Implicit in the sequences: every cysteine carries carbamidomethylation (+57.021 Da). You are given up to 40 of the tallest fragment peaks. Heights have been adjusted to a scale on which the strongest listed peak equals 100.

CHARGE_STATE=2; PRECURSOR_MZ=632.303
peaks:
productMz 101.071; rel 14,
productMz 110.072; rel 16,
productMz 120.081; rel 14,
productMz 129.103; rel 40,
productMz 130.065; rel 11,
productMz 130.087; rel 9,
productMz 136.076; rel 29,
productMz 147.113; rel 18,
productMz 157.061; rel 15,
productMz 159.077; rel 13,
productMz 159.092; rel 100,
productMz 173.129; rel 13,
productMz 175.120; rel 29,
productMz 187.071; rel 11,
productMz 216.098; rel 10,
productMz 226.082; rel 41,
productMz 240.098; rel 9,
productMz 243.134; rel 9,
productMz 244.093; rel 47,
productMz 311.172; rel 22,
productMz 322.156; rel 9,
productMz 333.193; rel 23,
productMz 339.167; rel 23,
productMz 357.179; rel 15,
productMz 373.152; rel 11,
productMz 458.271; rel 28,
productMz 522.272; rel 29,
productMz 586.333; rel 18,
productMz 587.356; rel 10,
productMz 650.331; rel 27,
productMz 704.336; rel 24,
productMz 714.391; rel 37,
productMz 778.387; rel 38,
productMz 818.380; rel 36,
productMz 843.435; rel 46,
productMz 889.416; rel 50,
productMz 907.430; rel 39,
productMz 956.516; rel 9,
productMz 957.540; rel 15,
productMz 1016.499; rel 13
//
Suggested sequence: (+27.99)-QSLEQQSLM(+15.99)R [85%]
Modified residues: formylation on the N-terminus and oxidation on M9
Elemental formula: C50H86N16O20S
Theoretical neutral mass: 1262.5925 Da
Explained intensity: 54%
Bonds covered: 8 of 9
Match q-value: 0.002
Taxon: Trypanosoma brucei
Peaks accounted for: Q immonium (101.07) | b1 (157.06) | y1 (175.12) | a2 (216.10) | b2-H2O (226.08) | b2 (244.09) | y2 (322.16) | b3-H2O (339.17) | b3 (357.18) | y4-CH4SO (458.27) | y4 (522.27) | y5-CH4SO (586.33) | y5 (650.33) | y6-CH4SO (714.39) | y6 (778.39) | y7-CH4SO (843.44) | y7-H2O (889.42) | y7 (907.43) | y8-CH4SO (956.52)

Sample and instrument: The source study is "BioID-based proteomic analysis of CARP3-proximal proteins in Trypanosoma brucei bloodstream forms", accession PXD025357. Sample species: Trypanosoma brucei. Experimental condition: material: cells; time: bloodstream form. Cleavage enzyme: trypsin. Mass spectrometer: Q Exactive. These are deconvoluted peaks, so an ion of higher charge, the precursor included, can appear at its 1+ m/z.